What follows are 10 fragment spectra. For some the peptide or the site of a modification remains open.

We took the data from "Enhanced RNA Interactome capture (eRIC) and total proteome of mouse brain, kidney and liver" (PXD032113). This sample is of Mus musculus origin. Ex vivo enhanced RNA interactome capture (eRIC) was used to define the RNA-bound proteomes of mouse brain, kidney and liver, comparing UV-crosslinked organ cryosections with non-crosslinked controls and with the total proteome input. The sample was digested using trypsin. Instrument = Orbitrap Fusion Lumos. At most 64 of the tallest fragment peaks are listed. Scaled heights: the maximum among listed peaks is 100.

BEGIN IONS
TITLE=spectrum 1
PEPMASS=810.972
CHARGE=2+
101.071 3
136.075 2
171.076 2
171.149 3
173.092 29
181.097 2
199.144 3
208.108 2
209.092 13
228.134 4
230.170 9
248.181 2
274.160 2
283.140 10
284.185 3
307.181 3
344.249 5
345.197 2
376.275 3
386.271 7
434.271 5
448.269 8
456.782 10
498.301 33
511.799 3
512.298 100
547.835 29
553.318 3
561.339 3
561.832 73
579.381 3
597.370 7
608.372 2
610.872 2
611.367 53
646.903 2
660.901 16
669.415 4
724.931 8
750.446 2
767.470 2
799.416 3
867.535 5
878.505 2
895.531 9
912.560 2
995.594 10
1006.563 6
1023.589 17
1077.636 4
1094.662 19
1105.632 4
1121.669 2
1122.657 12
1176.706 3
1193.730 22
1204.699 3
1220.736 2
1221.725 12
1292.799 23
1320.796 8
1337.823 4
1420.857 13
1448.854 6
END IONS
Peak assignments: 173.092: y2, 386.271: b1, 767.470: b6, 895.531: b7, 448.269: b7^2, 1023.589: b8, 512.298: b8^2, 1122.657: b9, 561.832: b9^2, 1221.725: b10, 611.367: b10^2, 1320.796: b11, 660.901: b11^2, 1448.854: b12, 724.931: b12^2, 283.140: y3-18, 579.381: b3-17, 750.446: b6-17, 878.505: b7-17, 1006.563: b8-17, 1105.632: b9-17, 553.318: b9-17^2, 1204.699: b10-17, 867.535: a7, 995.594: a8, 1094.662: a9, 1193.730: a10, 1292.799: a11, 1420.857: a12, 171.149: int. VV-28, 199.144: int. VV, 228.134: int. QV, 101.071: Q immonium, 230.170: intact tag
Potential peptides:
* [TMT6plex]-RPIGGGQQVVVQPG [99%]

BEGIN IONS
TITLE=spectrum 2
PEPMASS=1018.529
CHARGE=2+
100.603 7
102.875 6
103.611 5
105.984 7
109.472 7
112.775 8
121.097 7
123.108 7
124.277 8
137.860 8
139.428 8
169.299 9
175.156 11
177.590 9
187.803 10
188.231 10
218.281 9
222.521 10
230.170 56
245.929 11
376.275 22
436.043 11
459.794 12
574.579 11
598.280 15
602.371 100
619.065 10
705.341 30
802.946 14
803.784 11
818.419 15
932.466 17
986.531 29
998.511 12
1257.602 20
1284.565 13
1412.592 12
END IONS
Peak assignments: 376.275: y1, 602.371: y3, 705.341: b3, 818.419: b4, 932.466: b5, 1257.602: b8-64, 986.531: precursor-64^2, 230.170: intact tag
Potential peptides:
* [TMT6plex]-EQW[Dioxidation]LNNM[Oxidation]QIPEK[TMT6plex] [40%]

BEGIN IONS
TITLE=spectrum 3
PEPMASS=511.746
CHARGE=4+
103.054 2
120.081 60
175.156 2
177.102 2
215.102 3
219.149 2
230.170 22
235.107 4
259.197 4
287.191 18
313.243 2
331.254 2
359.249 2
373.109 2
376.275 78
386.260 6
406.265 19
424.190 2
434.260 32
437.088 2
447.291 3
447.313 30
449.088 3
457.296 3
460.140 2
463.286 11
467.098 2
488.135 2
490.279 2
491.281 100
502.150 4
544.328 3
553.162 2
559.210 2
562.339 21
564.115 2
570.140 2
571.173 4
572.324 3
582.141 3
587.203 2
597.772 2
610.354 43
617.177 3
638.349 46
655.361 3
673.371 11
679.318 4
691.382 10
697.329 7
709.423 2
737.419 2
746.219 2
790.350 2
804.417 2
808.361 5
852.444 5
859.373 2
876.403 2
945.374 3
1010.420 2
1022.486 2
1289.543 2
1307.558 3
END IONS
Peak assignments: 376.275: y1, 447.313: y2, 562.339: y3, 691.382: y4, 1307.558: y9, 287.191: b1, 434.260: b2, 491.281: b3, 638.349: b4, 737.419: b5, 876.403: b6, 359.249: y1-17, 544.328: y3-18, 673.371: y4-18, 1289.543: y9-18, 259.197: a1, 406.265: a2, 463.286: a3, 610.354: a4, 709.423: a5, 1022.486: precursor^2, 488.135: int. D[Cation:Al]FNS, 120.081: F immonium, 230.170: intact tag
Potential peptides:
* [TMT6plex]-GFGFVDFNSEEDAK[TMT6plex] and an aluminium ion in place of three protons (+23.958 Da), position not fixed by the fragments [90%]

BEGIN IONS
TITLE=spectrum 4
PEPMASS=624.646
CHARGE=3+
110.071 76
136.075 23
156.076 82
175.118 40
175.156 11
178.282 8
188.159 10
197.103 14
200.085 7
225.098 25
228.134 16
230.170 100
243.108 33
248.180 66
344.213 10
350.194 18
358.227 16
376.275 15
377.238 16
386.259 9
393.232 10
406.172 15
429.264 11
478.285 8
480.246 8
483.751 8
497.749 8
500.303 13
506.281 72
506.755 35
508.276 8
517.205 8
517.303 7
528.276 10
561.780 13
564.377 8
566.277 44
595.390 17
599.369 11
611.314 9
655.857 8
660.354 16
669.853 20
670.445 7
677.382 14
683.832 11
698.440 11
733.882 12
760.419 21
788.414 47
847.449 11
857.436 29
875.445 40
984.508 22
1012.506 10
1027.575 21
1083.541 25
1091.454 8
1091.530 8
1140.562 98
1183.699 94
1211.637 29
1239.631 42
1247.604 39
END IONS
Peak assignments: 156.076: y1, 243.108: y2, 406.172: y3, 683.832: y13^2, 377.238: b1, 506.281: b2, 660.354: b4, 788.414: b5, 875.445: b6, 1012.506: b7, 506.755: b7^2, 1083.541: b8, 1140.562: b9, 1239.631: b10, 669.853: b11^2, 733.882: b12^2, 225.098: y2-18, 517.205: y4-17, 857.436: b6-18, 497.749: b7-18^2, 561.780: b9-18^2, 611.314: b10-18^2, 478.285: a2, 760.419: a5, 847.449: a6, 984.508: a7, 1211.637: a10, 228.134: int. VQ, 110.071: H immonium, 136.075: Y immonium, 230.170: intact tag
Potential peptides:
* [TMT6plex]-FEPGQSHAGVVQYSH [99%]

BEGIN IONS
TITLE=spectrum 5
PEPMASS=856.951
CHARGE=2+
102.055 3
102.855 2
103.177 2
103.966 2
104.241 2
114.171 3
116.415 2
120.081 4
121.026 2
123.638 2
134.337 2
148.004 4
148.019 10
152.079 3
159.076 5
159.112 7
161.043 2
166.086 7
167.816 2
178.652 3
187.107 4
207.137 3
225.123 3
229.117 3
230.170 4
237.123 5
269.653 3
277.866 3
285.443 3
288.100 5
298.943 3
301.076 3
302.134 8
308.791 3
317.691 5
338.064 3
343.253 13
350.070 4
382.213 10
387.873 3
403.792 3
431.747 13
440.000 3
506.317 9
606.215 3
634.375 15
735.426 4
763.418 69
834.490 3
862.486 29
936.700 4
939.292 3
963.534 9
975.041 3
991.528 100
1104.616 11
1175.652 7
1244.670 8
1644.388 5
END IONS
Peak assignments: 166.086: y1, 237.123: y2, 343.253: b1, 506.317: b2, 634.375: b3, 763.418: b4, 862.486: b5, 991.528: b6, 1104.616: b7, 1175.652: b8, 1244.670: b9-18, 735.426: a4, 834.490: a5, 963.534: a6, 159.076: int. AS, 159.112: int. SV-28, 187.107: int. SV, 229.117: int. EV, 302.134: int. SVD, 102.055: E immonium, 120.081: F immonium, 230.170: intact tag
Potential peptides:
* [TMT6plex]-LYQEVEIASVDAF [99%]

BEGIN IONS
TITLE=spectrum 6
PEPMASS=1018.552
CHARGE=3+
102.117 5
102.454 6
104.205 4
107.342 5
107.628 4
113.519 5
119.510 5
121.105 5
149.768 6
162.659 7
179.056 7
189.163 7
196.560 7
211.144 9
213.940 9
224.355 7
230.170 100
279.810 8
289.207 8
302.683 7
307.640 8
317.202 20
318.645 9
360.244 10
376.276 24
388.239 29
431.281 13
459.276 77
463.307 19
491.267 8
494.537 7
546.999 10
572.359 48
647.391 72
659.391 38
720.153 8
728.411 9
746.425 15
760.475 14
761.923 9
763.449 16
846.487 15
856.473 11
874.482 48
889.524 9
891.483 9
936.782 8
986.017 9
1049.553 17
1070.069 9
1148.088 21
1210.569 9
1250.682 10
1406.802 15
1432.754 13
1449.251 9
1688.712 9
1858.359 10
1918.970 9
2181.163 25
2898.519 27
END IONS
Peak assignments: 376.276: y1, 463.307: y2, 647.391: y4, 760.475: y5, 889.524: y6, 1049.553: y7, 1406.802: y8, 317.202: b1, 388.239: b2, 459.276: b3, 572.359: b4, 659.391: b5, 746.425: b6, 874.482: b7, 728.411: b6-18, 856.473: b7-18, 289.207: a1, 360.244: a2, 431.281: a3, 846.487: a7, 211.144: int. PL, 230.170: intact tag
Potential peptides:
* [TMT6plex]-SAALSSQPLFTAEDK[TMT6plex]C[Carbamidomethyl]ELPSSK[TMT6plex] [99%]

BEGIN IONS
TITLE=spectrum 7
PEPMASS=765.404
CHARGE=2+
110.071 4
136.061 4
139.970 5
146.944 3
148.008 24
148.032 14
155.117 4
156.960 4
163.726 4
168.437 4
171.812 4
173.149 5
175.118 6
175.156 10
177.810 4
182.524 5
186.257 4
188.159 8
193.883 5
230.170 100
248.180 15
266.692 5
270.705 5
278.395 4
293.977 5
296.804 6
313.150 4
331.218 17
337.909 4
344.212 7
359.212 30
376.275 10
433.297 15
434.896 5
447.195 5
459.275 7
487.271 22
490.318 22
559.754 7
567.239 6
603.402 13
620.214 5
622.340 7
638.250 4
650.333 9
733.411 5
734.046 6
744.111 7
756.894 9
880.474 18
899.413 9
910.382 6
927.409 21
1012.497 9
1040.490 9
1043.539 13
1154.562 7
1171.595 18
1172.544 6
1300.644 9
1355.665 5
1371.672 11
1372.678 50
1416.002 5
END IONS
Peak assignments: 376.275: y1, 433.297: y2, 490.318: y3, 603.402: y4, 880.474: y6, 1043.539: y7, 1171.595: y8, 359.212: b1, 487.271: b2, 650.333: b3, 927.409: b5, 1040.490: b6, 1154.562: y8-17, 910.382: b5-17, 331.218: a1, 459.275: a2, 622.340: a3, 899.413: a5, 1012.497: a6, 756.894: precursor-17^2, 230.170: intact tag
Potential peptides:
* [TMT6plex]-EQYNM[Dioxidation]LGGK[TMT6plex] [85%]

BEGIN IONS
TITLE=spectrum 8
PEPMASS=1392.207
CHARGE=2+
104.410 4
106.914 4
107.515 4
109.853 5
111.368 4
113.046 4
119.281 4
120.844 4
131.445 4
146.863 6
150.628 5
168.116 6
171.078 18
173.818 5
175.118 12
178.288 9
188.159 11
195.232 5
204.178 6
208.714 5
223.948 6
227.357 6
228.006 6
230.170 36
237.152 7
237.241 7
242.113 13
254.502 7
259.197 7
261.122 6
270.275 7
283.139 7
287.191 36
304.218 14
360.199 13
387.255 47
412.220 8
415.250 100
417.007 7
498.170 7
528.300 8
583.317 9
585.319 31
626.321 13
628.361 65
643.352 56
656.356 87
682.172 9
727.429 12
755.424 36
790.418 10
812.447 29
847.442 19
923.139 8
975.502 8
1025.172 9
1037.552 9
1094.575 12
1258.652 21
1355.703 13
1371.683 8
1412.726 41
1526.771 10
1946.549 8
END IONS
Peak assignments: 175.118: y1, 360.199: y3, 643.352: y6, 790.418: y7, 847.442: y8, 975.502: y9, 1258.652: y12, 1355.703: y13, 1412.726: y14, 1526.771: y15, 287.191: b1, 415.250: b2, 528.300: b3, 585.319: b4, 656.356: b5, 755.424: b6, 812.447: b7, 1037.552: b9, 1094.575: b10, 1371.683: b12, 626.321: y6-17, 259.197: a1, 387.255: a2, 628.361: a5, 727.429: a6, 171.078: int. P[Oxidation]G, 242.113: int. QP[Oxidation], 261.122: int. FP[Oxidation], 283.139: int. GPQ, 412.220: int. P[Oxidation]GLQ, 230.170: intact tag
Potential peptides:
* [TMT6plex]-GQP[Oxidation]GAVGPQGYNGPP[Oxidation]GLQGFP[Oxidation]GLQGR [75%]

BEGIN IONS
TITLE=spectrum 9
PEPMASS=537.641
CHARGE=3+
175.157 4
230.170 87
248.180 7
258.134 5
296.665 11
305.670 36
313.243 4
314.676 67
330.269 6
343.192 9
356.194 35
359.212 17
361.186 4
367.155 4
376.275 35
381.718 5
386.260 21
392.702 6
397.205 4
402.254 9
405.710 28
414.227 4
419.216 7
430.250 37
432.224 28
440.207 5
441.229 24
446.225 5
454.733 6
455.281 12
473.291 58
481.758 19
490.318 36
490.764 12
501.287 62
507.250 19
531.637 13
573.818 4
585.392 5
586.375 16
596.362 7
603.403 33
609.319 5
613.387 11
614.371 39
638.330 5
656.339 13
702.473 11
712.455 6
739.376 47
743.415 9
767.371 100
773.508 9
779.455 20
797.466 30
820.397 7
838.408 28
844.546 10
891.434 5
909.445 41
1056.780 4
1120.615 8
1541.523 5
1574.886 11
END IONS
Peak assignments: 376.275: y1, 490.318: y2, 603.403: y3, 702.473: y4, 773.508: y5, 844.546: y6, 359.212: b1, 430.250: b2, 501.287: b3, 614.371: b4, 767.371: b5, 838.408: b6, 909.445: b7, 585.392: y3-18, 586.375: y3-17, 490.764: y7-17^2, 596.362: b4-18, 820.397: b6-18, 891.434: b7-18, 402.254: a2, 473.291: a3, 739.376: a5, 531.637: precursor-18^3, 230.170: intact tag
Potential peptides:
* [TMT6plex]-EAALEAAVLNK[TMT6plex] with an aluminium ion in place of three protons (+23.958 Da); the site is not settled [90%]

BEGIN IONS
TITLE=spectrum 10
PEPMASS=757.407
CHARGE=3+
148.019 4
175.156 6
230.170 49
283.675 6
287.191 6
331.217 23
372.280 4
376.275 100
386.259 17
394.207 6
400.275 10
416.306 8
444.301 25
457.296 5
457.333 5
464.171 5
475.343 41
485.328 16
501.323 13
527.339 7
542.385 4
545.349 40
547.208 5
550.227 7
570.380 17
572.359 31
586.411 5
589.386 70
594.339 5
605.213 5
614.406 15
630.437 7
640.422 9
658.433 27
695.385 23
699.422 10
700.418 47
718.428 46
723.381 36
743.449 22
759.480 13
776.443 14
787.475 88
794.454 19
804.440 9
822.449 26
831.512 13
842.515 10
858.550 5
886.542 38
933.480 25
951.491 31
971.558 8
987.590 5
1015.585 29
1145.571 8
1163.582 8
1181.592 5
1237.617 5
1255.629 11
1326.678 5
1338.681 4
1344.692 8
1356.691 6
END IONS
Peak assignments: 376.275: y1, 475.343: y2, 589.386: y3, 718.428: y4, 831.512: y5, 1255.629: y9, 331.217: b1, 444.301: b2, 545.349: b3, 658.433: b4, 787.475: b5, 886.542: b6, 1015.585: b7, 457.333: y2-18, 572.359: y3-17, 700.418: y4-18, 1237.617: y9-18, 527.339: b3-18, 640.422: b4-18, 416.306: a2, 630.437: a4, 759.480: a5, 858.550: a6, 987.590: a7, 230.170: intact tag
Potential peptides:
* [TMT6plex]-TITLEVEPSDTIENVK[TMT6plex] plus an aluminium ion in place of three protons (+23.958 Da), site not determined [90%]